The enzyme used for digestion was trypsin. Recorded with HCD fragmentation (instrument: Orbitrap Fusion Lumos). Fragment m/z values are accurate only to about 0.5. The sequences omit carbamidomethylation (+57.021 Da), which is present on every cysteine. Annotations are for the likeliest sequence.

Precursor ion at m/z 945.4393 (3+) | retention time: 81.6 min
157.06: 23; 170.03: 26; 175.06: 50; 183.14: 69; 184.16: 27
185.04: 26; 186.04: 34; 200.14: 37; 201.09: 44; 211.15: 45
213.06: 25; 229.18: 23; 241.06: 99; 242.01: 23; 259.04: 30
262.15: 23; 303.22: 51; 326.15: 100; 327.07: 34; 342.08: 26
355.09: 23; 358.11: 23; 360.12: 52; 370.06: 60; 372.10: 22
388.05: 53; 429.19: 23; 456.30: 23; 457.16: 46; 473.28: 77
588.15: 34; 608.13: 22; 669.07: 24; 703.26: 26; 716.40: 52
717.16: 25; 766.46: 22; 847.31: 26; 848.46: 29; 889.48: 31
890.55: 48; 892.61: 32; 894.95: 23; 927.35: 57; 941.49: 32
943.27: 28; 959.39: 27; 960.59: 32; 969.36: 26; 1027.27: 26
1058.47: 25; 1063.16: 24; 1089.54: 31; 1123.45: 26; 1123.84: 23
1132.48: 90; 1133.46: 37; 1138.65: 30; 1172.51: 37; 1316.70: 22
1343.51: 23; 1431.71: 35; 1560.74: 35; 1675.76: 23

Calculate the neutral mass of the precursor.
Neutral mass = 3 × (m/z − 1.00728) = 2833.296 Da.

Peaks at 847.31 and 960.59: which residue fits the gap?
The gap amounts to 113.28; the matching residue is leucine or isoleucine (L/I) at residue mass 113.08.

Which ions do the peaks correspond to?
175.06 is y1; 303.22 is y2; 473.28 is y4; 588.15 is y5; 716.40 is y6; 847.31 is y7; 960.59 is y8; 1316.70 is y11; 1431.71 is y12; 1560.74 is y13; 1675.76 is y14; 969.36 is y16^2+; 1027.27 is y17^2+; 1132.48 is y19^2+; 259.04 is b2; 388.05 is b3; 1123.84 is b19^2+; 157.06 is y1-H2O; 342.08 is y3-H2O; 456.30 is y4-NH3; 894.95 is y15-H2O^2+; 241.06 is b2-H2O; 370.06 is b3-H2O; 1172.51 is b20-H2O^2+; 360.12 is y3 or a3

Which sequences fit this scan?
EEEALPLDMMDEDDLQLMKDLGQR (90%)

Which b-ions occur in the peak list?
b2, b3 and b19.

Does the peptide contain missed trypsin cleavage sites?
1; cleavage was missed after K19.